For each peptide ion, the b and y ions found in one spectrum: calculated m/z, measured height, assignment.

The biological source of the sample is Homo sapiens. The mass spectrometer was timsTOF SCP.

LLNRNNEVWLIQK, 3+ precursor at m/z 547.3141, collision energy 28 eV
363.206	60	b6++
388.255	25	y3+
427.728	40	b7++
497.319	26	b4+
501.340	53	y4+
687.419	44	y5+
707.383	41	y11++
725.405	32	b6+
763.926	100	y12++
786.487	19	y6+
854.448	45	b7+
953.516	38	b8+
1139.596	24	b9+

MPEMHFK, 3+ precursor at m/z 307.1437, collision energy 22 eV
294.181	67	y2+
358.143	67	b3+
394.692	81	y6++
431.240	66	y3+
562.281	100	y4+
691.323	69	y5+

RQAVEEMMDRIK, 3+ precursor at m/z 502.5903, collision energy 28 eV
228.140	46	b4++
285.167	57	b2+
292.661	66	b5++
331.686	59	y5++
356.204	64	b3+
397.207	73	y6++
416.298	65	y3+
455.272	70	b4+
461.728	88	y7++
531.325	61	y4+
584.315	76	b5+
623.787	96	b10++
662.365	100	y5+
680.329	56	b11++
713.358	53	b6+
793.406	73	y6+
844.398	17	b7+
922.448	40	y7+
975.439	30	b8+
1051.491	46	y8+

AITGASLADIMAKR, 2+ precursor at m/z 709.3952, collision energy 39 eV
501.267	75	b6+
505.292	41	y4+
614.351	54	b7+
618.376	44	y5+
733.403	100	y6+
800.415	32	b9+
804.440	38	y7+
913.499	32	b10+
917.524	22	y8+
1004.556	33	y9+
1233.662	23	y12+